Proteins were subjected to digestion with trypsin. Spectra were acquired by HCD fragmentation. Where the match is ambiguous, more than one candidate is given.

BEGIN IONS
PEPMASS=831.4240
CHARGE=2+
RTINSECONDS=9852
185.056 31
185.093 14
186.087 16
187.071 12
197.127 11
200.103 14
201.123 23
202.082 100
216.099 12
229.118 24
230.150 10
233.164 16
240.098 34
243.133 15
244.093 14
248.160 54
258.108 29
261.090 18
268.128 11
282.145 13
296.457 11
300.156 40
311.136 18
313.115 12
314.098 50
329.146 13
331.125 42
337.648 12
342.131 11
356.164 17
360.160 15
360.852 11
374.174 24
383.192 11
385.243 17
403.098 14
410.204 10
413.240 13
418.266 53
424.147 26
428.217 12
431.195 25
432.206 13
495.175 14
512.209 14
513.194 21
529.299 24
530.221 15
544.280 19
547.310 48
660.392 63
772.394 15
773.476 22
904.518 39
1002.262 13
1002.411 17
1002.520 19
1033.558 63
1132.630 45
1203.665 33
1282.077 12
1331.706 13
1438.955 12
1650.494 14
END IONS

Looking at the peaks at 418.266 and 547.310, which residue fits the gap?
Gap of 129.044 observed, consistent with residue mass 129.043 for glutamate (E).

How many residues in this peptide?
The peptide is 15 residues long.

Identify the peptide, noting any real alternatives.
1. SNEQAVEMILEGITK (confident)

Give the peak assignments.
m/z 202.08: b2
m/z 660.39: y6
m/z 1033.56: y9
m/z 248.16: y2
m/z 418.27: y4
m/z 314.10: b3-NH3
m/z 547.31: y5
m/z 1132.63: y10
m/z 331.13: b3
m/z 300.16: int AVE
m/z 904.52: y8
m/z 240.10: int EQ-H2O
m/z 1203.67: y11
m/z 185.06: b2-NH3
m/z 258.11: int EQ
m/z 431.20: int AVEM
m/z 229.12: int VE
m/z 529.30: y5-H2O
m/z 374.17: int EMI
m/z 201.12: int VE-CO
m/z 773.48: y7
m/z 513.19: b5-NH3
m/z 311.14: int EQA-H2O
m/z 261.09: int EM
m/z 356.16: int EMI-H2O
m/z 530.22: b5
m/z 360.16: int VEM
m/z 243.13: int LE
m/z 512.21: b5-H2O
m/z 244.09: int NE
m/z 200.10: int QA
m/z 282.15: int AVE-H2O
m/z 413.24: int ILEG
m/z 329.15: int EQA
m/z 187.07: int EG
m/z 216.10: int NE-CO
m/z 313.12: b3-H2O
m/z 428.22: int EQAV
m/z 230.15: y2-H2O